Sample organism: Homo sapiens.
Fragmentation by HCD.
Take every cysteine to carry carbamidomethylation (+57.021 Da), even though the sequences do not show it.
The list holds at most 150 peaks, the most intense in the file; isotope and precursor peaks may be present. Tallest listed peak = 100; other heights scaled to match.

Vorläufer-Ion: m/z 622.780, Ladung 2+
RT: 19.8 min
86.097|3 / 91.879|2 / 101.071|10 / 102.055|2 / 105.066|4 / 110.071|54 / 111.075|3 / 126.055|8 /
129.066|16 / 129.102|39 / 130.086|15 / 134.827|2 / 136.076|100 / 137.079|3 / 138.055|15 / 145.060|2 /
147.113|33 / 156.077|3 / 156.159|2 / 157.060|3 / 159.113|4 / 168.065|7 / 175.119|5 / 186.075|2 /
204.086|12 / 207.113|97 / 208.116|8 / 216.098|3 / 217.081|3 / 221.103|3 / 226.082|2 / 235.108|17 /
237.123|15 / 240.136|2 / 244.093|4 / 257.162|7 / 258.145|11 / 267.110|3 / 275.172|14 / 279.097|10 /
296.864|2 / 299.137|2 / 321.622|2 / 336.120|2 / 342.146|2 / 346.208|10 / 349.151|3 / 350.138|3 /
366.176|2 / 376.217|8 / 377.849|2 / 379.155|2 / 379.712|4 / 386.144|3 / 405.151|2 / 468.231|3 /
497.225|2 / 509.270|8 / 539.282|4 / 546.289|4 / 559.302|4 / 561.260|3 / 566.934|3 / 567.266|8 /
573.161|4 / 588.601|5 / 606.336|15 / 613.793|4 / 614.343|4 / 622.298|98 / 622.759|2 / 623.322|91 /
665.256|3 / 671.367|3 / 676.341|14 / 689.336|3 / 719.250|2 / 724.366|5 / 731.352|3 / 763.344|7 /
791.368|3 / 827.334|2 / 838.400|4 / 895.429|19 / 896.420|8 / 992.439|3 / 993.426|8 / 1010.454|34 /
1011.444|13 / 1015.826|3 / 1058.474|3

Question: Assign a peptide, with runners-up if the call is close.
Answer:
1) AYN[Deamidated]GNTNYAQK (prob. 98%)

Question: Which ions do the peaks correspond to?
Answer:
147.113  y1
275.172  y2
346.208  y3
509.270  y4
724.366  y6
838.400  y7
895.429  y8
1010.454  y9
235.108  b2
350.138  b3
129.102  y1-H2O
130.086  y1-NH3
257.162  y2-H2O
258.145  y2-NH3
992.439  y9-H2O
993.426  y9-NH3
497.225  y9-NH3++
207.113  a2
216.098  int NT
279.097  int YN[Deamidated]
336.120  int YN[Deamidated]G
349.151  int NYA
101.071  Imm-Q
136.076  Imm-Y
137.079  Imm-Y iso1
208.116  a2 iso1

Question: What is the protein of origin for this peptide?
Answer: Immunoglobulin heavy variable 1-18 (IGHV1-18, A0A0C4DH31), residues 72 to 82.